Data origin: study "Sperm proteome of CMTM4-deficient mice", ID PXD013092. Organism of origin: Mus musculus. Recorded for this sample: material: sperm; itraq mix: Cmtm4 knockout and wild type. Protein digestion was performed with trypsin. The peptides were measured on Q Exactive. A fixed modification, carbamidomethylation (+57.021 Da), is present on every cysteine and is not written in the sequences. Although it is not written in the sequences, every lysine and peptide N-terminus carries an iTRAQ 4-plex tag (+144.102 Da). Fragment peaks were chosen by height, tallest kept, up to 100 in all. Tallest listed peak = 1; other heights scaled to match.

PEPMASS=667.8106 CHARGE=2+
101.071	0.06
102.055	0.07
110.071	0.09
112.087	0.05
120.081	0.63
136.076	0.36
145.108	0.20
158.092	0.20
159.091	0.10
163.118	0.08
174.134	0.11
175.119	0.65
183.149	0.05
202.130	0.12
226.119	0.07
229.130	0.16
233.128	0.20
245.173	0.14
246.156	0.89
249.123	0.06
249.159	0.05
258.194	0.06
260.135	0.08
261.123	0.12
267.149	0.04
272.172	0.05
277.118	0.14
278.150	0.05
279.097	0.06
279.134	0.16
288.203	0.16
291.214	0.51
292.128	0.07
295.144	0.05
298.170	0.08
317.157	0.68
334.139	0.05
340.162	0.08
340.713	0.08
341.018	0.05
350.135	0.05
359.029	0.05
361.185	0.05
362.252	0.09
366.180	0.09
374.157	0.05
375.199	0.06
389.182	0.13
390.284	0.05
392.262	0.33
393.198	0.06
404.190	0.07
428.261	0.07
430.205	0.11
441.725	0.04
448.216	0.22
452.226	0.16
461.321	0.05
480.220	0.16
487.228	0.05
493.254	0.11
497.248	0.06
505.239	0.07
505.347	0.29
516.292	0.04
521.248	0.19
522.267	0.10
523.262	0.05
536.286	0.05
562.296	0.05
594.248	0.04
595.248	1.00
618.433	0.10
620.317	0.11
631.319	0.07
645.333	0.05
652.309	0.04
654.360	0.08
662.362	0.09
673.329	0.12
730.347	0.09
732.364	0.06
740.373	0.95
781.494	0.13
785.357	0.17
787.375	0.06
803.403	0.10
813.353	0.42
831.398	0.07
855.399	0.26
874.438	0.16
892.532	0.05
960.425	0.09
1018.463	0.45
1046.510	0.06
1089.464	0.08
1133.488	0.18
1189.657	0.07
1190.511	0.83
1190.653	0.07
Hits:
#1 GDYDAFFEAR (prob. 99%)
Mods: only the fixed ones; Precursor mass error: +0.4 ppm; Bond coverage: 8 of 9; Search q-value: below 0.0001
Peak labels:
| m/z | ion |
|---|---|
| 102.055 | Imm-E |
| 112.087 | Imm-R-NH3 |
| 120.081 | Imm-F |
| 136.076 | Imm-Y |
| 145.108 | intact tag |
| 158.092 | y1-NH3 |
| 174.134 | a1 |
| 175.119 | y1 |
| 202.130 | b1 |
| 229.130 | y2-NH3 |
| 246.156 | y2 |
| 249.123 | int. FE-CO |
| 267.149 | int. FF-CO |
| 277.118 | int. FE |
| 279.097 | int. DY |
| 295.144 | int. FF |
| 317.157 | b2 |
| 334.139 | int. DAF |
| 350.135 | int. YDA |
| 366.180 | int. AFF |
| 375.199 | y3 |
| 452.226 | a3 |
| 480.220 | b3 |
| 505.239 | y4-NH3 |
| 522.267 | y4 |
| 595.248 | b4 |
| 652.309 | y5-NH3 |
| 740.373 | y6 |
| 785.357 | a6 |
| 813.353 | b6 |
| 855.399 | y7 |
| 960.425 | b7 |
| 1018.463 | y8 |
| 1089.464 | b8 |
| 1133.488 | y9 |